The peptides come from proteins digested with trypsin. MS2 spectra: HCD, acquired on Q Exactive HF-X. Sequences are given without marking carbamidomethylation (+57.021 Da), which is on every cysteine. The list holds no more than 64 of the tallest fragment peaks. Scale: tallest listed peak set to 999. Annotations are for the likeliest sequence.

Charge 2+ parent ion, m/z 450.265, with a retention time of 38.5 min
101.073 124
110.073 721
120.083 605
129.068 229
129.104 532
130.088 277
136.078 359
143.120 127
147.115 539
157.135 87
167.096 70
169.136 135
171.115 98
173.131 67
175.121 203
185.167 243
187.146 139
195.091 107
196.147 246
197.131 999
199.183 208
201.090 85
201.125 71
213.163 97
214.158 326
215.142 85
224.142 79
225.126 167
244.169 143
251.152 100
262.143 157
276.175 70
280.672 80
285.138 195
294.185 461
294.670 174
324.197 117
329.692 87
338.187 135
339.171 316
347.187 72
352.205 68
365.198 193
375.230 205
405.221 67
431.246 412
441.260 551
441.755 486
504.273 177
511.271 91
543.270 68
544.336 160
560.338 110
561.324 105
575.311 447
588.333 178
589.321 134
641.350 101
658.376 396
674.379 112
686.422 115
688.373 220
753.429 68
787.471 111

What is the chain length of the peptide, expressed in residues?
It contains 7 residues.

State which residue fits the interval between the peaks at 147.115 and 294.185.
Gap of 147.070 observed, consistent with residue mass 147.068 for phenylalanine (F).

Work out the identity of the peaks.
m/z 147.115: y1 +K
m/z 294.185: y2 +F
m/z 431.246: y3 +H
m/z 544.336: y4 +L
m/z 658.376: y5 +N
m/z 329.692: y5^2
m/z 129.104: y1-18
m/z 130.088: y1-17
m/z 276.175: y2-18
m/z 641.350: y5-17
m/z 224.142: b2-18
m/z 225.126: b2-17
m/z 338.187: b3-18
m/z 339.171: b3-17
m/z 588.333: b5-18
m/z 589.321: b5-17
m/z 294.670: b5-18^2
m/z 101.073: a1
m/z 214.158: a2
m/z 441.260: precursor-18^2
m/z 441.755: precursor-17^2
m/z 251.152: LH internal
m/z 285.138: HF internal
m/z 365.198: NLH internal
m/z 110.073: imm(H)
m/z 120.083: imm(F)

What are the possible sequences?
QINLHFK (95%)

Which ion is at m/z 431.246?
The peak at m/z 431.246 is the ion y3, which here means the last 3 residues (HFK), charge 1+.

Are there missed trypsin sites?
It has none.

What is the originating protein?
PucR family transcriptional regulator ligand-binding domain-containing protein (RAK27_04660, A0AAW9JRL6, Carnobacterium maltaromaticum), residues 353 to 359.